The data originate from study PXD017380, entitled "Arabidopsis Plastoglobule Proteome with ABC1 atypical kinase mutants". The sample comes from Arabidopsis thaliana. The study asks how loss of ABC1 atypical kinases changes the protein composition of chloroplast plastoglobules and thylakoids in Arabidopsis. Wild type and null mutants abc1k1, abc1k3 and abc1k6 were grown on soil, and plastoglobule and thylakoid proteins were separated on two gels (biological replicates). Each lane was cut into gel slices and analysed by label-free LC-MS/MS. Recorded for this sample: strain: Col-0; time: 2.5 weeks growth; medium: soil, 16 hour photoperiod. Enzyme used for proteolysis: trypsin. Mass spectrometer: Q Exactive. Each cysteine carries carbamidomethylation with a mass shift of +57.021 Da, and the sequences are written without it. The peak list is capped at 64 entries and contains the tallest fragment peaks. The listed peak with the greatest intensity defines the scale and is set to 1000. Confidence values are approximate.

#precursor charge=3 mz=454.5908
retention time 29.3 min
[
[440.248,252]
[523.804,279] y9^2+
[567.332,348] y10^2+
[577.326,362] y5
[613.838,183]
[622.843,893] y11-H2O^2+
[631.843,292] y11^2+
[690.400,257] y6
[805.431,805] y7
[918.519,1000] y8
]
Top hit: VESKLDLTDTIK
Confidence in the match: confident
Modified residues: none | Elemental formula: C59H104N14O22 | Precursor mass error: +4.1 ppm | Matched intensity: 91% | Backbone bonds with an ion: 7 of 11